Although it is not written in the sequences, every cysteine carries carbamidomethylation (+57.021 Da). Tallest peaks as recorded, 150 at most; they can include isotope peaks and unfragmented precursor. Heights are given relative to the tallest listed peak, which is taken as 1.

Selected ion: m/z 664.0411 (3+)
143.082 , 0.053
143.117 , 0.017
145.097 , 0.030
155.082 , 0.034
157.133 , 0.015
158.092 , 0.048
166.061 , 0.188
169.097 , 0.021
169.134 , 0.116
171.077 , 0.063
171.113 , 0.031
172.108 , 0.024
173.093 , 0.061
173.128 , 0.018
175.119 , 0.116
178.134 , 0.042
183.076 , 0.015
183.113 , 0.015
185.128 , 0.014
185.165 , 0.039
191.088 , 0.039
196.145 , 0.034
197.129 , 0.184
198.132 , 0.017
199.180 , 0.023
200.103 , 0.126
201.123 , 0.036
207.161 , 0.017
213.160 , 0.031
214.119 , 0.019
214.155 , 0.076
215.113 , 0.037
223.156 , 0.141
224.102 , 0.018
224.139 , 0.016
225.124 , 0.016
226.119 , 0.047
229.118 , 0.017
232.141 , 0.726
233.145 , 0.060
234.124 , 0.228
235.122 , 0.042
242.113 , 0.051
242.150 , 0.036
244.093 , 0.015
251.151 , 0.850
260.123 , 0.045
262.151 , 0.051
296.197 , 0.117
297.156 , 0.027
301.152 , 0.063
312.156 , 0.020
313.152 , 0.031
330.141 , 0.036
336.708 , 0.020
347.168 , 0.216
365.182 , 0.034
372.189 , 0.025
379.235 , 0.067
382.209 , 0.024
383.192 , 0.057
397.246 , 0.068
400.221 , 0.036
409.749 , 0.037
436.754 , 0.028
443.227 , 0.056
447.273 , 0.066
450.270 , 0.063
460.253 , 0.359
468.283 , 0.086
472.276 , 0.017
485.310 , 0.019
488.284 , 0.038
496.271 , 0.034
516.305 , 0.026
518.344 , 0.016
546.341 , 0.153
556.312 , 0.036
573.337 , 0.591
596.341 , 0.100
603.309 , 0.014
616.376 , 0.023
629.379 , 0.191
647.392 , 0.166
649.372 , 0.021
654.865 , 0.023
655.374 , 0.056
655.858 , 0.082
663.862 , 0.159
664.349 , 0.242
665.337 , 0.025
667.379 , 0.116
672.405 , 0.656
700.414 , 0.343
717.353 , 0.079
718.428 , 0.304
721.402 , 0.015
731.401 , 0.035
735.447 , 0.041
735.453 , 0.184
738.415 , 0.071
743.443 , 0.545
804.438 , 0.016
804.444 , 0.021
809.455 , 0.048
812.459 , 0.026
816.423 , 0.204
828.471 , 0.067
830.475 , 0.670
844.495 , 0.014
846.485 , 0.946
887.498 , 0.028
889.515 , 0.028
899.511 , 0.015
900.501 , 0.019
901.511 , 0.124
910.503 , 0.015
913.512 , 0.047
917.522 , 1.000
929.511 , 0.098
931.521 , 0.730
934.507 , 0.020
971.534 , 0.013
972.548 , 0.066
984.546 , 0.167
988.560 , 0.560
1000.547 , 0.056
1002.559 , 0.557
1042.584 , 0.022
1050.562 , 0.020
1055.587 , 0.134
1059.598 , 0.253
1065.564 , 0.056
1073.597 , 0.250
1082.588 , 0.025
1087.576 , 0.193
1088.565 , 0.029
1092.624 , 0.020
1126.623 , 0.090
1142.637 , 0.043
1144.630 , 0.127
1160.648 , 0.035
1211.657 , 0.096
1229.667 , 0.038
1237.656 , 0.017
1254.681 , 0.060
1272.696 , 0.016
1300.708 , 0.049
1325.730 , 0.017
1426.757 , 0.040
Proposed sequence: LHPVVTAQAAATSAVLLDGR (99%)
Modified residues: none | Calculated monoisotopic mass: 1989.1007 Da | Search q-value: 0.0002 | From protein: F420-dependent glucose-6-phosphate dehydrogenase (fgd4, A0ABY3YWL5) | Position in protein: 78-97 | Protein's organism: Streptomyces rimosus | Stretches of unproven order: L1-H2, P3-V4
Interpreted peaks:
| m/z | ion |
|---|---|
| 175.119 | y1 |
| 232.141 | y2 |
| 347.168 | y3 |
| 460.253 | y4 |
| 573.337 | y5 |
| 672.405 | y6 |
| 336.708 | y6^2+ |
| 743.443 | y7 |
| 830.475 | y8 |
| 931.521 | y9 |
| 1002.559 | y10 |
| 1073.597 | y11 |
| 1144.630 | y12 |
| 1272.696 | y13 |
| 251.151 | b2 |
| 447.273 | b4 |
| 224.139 | b4^2+ |
| 546.341 | b5 |
| 647.392 | b6 |
| 718.428 | b7 |
| 846.485 | b8 |
| 917.522 | b9 |
| 988.560 | b10 |
| 1059.598 | b11 |
| 1160.648 | b12 |
| 158.092 | y1-NH3 |
| 215.113 | y2-NH3 |
| 330.141 | y3-NH3 |
| 443.227 | y4-NH3 |
| 556.312 | y5-NH3 |
| 655.374 | y6-NH3 |
| 812.459 | y8-H2O |
| 913.512 | y9-H2O |
| 984.546 | y10-H2O |
| 1055.587 | y11-H2O |
| 1126.623 | y12-H2O |
| 1254.681 | y13-H2O |
| 1325.730 | y14-H2O |
| 1426.757 | y15-H2O |
| 629.379 | b6-H2O |
| 700.414 | b7-H2O |
| 828.471 | b8-H2O |
| 899.511 | b9-H2O |
| 900.501 | b9-NH3 |
| 971.534 | b10-NH3 |
| 1142.637 | b12-H2O |
| 1229.667 | b13-H2O |
| 1300.708 | b14-H2O |
| 223.156 | a2 |
| 518.344 | a5 |
| 143.082 | internal AA |
| 143.117 | internal AV-CO |
| 145.097 | internal TA-CO |
| 155.082 | internal TA-H2O |
| 169.134 | internal PV-CO |
| 171.113 | internal AV |
| 172.108 | internal AQ-CO |
| 173.093 | internal TA |
| 173.128 | internal VT-CO |
| 183.113 | internal VT-H2O |
| 185.165 | internal VL-CO |
| 197.129 | internal PV |
| 200.103 | internal AQ |
| 201.123 | internal VT |
| 213.160 | internal VL |
| 214.119 | internal AAA |
| 229.118 | internal LD |
| 235.122 | internal HP |
| 242.113 | internal ATS-H2O |
| 260.123 | internal ATS |
| 296.197 | internal PVV |
| 301.152 | internal TAQ |
| 372.189 | internal TAQA |
| 397.246 | internal PVVT |
| 400.221 | internal VTAQ |
| 468.283 | internal PVVTA |
| 596.341 | internal PVVTAQ |
| 198.132 | internal PV M+1 |
| 233.145 | y2 M+1 |

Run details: The biological source of the sample is Streptomyces rimosus subsp. rimosus. Sample details: material: cells. Protease: trypsin. Instrument of acquisition: Q Exactive HF. Fragment peaks have been charge-reduced to 1+ wherever their charge could be determined.